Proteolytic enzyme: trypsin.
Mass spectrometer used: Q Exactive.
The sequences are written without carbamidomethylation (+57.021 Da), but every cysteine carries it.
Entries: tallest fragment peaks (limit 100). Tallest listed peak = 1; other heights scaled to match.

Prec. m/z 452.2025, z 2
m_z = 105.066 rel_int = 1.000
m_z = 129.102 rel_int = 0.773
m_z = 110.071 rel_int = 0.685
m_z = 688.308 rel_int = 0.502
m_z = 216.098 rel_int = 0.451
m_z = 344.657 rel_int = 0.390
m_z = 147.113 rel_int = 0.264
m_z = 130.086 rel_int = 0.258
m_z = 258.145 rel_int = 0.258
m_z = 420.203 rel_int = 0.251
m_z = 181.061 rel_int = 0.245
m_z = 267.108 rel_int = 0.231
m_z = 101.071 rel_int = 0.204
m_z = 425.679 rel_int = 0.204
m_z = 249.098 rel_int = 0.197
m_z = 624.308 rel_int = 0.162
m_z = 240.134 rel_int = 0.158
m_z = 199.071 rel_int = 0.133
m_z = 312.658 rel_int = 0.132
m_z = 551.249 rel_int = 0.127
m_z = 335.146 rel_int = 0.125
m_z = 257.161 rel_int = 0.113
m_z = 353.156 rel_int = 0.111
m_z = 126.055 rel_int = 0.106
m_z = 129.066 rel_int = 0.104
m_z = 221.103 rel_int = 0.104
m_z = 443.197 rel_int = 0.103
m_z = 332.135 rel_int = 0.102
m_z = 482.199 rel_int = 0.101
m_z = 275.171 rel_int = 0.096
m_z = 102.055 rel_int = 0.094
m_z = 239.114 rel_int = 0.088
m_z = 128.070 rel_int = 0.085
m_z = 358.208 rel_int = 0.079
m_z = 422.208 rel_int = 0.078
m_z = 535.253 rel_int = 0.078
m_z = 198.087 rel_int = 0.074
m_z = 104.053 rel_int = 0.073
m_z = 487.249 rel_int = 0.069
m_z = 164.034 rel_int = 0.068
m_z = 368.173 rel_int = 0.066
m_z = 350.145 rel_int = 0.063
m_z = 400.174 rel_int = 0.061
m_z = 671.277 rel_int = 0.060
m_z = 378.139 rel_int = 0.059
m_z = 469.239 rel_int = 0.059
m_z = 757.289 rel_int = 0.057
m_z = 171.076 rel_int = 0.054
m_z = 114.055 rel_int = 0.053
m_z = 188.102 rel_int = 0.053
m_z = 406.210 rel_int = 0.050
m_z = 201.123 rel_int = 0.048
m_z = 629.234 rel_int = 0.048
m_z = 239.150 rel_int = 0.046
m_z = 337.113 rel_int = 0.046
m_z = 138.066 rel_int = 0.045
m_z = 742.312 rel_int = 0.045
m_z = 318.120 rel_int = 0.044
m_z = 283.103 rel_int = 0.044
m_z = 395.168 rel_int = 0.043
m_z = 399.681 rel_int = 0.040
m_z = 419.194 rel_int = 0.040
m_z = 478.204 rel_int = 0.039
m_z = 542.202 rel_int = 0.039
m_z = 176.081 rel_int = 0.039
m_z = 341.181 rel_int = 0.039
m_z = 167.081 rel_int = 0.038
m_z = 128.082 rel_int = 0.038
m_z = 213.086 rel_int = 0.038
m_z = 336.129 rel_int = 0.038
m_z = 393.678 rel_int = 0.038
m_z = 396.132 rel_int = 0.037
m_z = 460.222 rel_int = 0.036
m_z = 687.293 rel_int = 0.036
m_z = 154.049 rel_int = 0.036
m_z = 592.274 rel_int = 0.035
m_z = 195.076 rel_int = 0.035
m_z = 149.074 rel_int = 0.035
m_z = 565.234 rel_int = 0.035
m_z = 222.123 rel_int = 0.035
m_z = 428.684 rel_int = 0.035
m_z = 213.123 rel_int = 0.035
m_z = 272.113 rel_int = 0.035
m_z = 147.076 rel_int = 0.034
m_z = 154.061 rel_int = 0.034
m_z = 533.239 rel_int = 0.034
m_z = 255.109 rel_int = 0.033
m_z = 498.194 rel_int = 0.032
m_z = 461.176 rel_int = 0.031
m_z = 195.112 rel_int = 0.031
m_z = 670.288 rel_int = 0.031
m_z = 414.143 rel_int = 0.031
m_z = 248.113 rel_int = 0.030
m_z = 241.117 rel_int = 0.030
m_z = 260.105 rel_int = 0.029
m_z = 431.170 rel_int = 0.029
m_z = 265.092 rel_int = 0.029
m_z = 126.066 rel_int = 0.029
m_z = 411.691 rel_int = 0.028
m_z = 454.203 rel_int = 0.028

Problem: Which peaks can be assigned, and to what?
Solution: y1 147.113, y2 275.171, y3 422.208, y4 551.249, y5 688.308, y5 2+ 344.657, b2 216.098, b3 353.156, b4 482.199, b5 629.234, b6 757.289, y1-H2O 129.102, y1-NH3 130.086, y2-H2O 257.161, y2-NH3 258.145, y3-CH4SO 358.208, y4-CH4SO 487.249, y4-H2O 533.239, y5-CH4SO 624.308, y5-NH3 671.277, y5-CH4SO 2+ 312.658, y6-H2O 2+ 399.681, y6-NH3 2+ 400.174, b2-H2O 198.087, b2-NH3 199.071, b3-H2O 335.146, b3-NH3 336.129, b5-CH4SO 565.234, a2 188.102, a4 454.203, p-CH4SO 2+ 420.203, p-H2O 2+ 443.197, internal-QHE 395.168, internal-HEM[Oxidation]-H2O 396.132, internal-HEM[Oxidation] 414.143, internal-QHEM[Oxidation] 542.202, immonium Q 101.071, immonium E 102.055, immonium M 104.053, immonium H 110.071

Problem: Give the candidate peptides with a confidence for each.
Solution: SQHEM[Oxidation]QK 0.99

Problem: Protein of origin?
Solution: Bm3307 (bma-unc-54.1, A0A0H5S2M8), residues 1515 to 1521 (other genes whose proteins hold it: 2).